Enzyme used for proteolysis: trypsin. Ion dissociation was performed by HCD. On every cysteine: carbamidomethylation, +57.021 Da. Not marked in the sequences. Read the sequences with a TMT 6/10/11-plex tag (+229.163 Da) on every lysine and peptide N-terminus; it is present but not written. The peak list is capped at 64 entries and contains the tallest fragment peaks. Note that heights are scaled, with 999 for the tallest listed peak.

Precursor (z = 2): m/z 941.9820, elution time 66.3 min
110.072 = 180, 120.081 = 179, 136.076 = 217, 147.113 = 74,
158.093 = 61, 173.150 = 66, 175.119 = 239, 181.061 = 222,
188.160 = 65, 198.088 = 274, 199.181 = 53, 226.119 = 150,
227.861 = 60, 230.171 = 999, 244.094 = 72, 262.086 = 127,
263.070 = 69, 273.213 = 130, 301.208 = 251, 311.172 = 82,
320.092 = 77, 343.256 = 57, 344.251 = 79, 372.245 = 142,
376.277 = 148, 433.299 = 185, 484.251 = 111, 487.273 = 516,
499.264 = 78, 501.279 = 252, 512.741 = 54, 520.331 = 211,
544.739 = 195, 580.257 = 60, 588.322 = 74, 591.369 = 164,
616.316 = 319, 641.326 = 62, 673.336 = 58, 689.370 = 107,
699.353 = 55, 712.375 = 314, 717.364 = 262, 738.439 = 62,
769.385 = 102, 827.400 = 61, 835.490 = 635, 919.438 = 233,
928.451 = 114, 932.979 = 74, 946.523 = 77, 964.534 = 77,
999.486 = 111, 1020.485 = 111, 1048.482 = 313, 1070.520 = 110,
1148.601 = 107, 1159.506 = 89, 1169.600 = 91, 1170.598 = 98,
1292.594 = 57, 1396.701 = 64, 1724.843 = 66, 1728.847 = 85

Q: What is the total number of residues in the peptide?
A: The peptide has 13 residues.

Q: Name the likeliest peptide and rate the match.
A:
#1 AADETW[Oxidation]EPFASGK (fairly confident)

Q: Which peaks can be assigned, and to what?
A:
ion	m/z
imm(F)	120.081
tag ion	230.171
a1	273.213
b1	301.208
a2	344.251
b2	372.245
y1	376.277
y2	433.299
b3	487.273
y3	520.331
a4	588.322
y4	591.369
b4	616.316
a5	689.370
b5-H2O	699.353
b5	717.364
y5	738.439
y6	835.490
b6	919.438
p-H2O++	932.979
y7-H2O	946.523
y7	964.534
a7	1020.485
b7	1048.482
y8-H2O	1148.601
b9	1292.594
y10	1396.701

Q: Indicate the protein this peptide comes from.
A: Transthyretin (TTR, O46375, Bos taurus), residues 56 to 68.

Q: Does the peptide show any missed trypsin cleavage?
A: Count: 0.

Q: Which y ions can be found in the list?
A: y1, y2, y3, y4, y5, y6, y7 and y10.

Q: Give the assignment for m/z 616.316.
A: m/z 616.316 is due to b4, that is, the first 4 residues (AADE), charge 1+.